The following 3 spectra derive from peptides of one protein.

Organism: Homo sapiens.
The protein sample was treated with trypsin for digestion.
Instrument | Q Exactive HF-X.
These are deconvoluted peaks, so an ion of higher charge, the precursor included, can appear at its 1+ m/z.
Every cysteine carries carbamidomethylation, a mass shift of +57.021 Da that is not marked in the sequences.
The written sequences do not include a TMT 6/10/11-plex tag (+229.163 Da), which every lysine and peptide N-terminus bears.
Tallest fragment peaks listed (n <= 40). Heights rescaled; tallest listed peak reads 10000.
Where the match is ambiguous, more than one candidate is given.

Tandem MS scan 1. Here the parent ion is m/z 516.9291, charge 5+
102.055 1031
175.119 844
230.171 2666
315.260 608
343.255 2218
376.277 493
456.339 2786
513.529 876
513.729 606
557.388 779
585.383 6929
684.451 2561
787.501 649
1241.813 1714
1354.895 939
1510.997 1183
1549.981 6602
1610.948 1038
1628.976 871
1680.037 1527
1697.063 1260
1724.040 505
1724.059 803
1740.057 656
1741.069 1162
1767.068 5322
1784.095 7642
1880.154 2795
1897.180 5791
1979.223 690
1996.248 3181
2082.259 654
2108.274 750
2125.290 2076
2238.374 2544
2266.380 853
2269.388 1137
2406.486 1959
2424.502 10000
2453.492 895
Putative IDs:
1. LLEVLSGERLPKPTKGR: near certain, 99%
Fragment matches: y(12) = 1784.10, b(3) = 585.38, y(13) = 1897.18, y(12)-NH3 = 1767.07, y(14) = 1996.25, y(13)-NH3 = 1880.15, b(2) = 456.34, whole tag = 230.17, b(4) = 684.45, y(16) = 2238.37, b(1) = 343.26, y(15) = 2125.29, y(7) = 1241.81, y(11)-NH3 = 1680.04, y(11) = 1697.06, y(9) = 1511.00, immonium E = 102.06, y(8) = 1354.90, prec-NH3 5+ = 513.53, y(1) = 175.12, a(3) = 557.39, y(15)-NH3 = 2108.27, y(14)-NH3 = 1979.22, y(5) = 787.50, a(1) = 315.26, prec-NH3 5+ 13C = 513.73

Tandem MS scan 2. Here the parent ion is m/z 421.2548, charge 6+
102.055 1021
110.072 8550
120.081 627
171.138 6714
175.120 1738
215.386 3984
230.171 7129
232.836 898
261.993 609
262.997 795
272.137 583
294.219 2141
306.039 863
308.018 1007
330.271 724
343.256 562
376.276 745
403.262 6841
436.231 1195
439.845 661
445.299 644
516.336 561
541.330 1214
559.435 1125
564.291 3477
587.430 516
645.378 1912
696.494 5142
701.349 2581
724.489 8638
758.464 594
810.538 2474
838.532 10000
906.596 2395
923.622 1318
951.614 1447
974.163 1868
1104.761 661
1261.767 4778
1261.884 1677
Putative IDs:
1. KHNLLASKEIHQFNR: near certain, 99%
Fragment matches: b(3) = 838.53, b(2) = 724.49, immonium H = 110.07, whole tag = 230.17, a(2) = 696.49, y(4) = 564.29, y(5) = 701.35, a(3) = 810.54, b(1) 2+ = 294.22, internal ASKE = 645.38, y(1) = 175.12, b(4) = 951.61, a(4) = 923.62, y(3) = 436.23, a(1) = 559.44, immonium E = 102.06, internal SK = 445.30, immonium F = 120.08, y(2)-NH3 = 272.14, internal ASK = 516.34, b(1) = 587.43

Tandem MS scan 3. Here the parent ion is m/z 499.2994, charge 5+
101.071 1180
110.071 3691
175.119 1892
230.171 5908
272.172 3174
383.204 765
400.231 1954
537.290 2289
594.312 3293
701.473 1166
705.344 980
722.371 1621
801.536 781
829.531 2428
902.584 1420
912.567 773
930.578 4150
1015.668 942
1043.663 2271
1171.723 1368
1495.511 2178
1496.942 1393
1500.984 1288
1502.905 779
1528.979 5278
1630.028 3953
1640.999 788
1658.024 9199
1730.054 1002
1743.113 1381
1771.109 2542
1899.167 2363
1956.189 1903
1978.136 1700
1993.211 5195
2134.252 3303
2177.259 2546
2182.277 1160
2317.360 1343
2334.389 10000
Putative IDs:
1. KNQTLQKEIQGHQPR: near certain, 99%
Fragment matches: b(8) = 1658.02, whole tag = 230.17, b(7) = 1528.98, b(4) = 930.58, a(8) = 1630.03, immonium H = 110.07, y(5) = 594.31, y(2) = 272.17, b(9) = 1771.11, b(3) = 829.53, b(10) = 1899.17, y(4) = 537.29, b(5) = 1043.66, y(3) = 400.23, b(11) = 1956.19, y(1) = 175.12, y(6) = 722.37, a(4) = 902.58, a(9) = 1743.11, b(6) = 1171.72, a(7) = 1500.98, immonium Q = 101.07, b(2) = 701.47, y(6)-NH3 = 705.34, a(5) = 1015.67, b(8)-NH3 = 1641.00, a(3) = 801.54, b(4)-H2O = 912.57, y(3)-NH3 = 383.20

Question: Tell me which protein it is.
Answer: Spectrin beta chain, non-erythrocytic 1 (SPTBN1, Q01082).